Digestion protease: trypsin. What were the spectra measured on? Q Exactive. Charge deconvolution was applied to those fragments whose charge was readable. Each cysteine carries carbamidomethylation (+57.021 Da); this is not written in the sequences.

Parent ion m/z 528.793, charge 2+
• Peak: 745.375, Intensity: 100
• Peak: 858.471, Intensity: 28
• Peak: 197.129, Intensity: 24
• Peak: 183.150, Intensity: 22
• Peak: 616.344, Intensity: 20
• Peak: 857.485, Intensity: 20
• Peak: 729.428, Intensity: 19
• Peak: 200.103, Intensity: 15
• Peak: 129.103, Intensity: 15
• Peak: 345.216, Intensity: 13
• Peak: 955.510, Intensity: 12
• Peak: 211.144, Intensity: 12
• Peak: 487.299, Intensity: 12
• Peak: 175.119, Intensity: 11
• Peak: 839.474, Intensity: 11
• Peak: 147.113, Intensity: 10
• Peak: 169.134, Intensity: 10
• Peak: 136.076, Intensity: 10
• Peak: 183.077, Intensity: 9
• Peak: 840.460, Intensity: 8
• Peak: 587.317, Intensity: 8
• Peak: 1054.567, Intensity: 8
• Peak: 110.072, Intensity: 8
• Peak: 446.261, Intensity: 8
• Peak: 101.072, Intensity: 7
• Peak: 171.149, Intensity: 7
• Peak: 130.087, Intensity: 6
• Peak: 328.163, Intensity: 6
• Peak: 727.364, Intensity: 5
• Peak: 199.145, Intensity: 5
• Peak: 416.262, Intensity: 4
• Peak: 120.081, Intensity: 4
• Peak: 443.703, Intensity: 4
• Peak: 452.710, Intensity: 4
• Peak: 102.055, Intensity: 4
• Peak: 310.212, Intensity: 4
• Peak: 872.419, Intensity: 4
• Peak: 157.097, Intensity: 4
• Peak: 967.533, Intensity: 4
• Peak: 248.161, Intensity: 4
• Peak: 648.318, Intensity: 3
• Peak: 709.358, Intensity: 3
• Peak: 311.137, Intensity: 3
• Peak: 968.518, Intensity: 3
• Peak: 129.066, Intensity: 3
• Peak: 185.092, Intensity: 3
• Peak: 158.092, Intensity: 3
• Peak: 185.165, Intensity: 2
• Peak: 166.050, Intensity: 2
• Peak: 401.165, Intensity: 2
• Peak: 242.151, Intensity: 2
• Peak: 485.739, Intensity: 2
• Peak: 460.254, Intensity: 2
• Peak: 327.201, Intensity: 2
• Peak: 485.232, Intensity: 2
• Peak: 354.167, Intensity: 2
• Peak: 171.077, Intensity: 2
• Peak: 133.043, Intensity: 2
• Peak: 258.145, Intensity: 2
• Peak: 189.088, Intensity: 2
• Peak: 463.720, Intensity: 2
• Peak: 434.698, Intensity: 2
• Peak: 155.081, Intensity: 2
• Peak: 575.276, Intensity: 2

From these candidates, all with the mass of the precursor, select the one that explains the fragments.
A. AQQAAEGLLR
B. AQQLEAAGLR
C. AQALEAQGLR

Candidate B.

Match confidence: 99%
Peak annotations:
101.072	imm(Q)
102.055	imm(E)
158.092	y1-NH3
175.119	y1
183.077	b2-NH3
200.103	b2
242.151	int. AGL
311.137	b3-NH3
328.163	b3
416.262	y4
487.299	y5
616.344	y6
729.428	y7
839.474	y8-H2O
840.460	y8-NH3
857.485	y8
967.533	y9-H2O
968.518	y9-NH3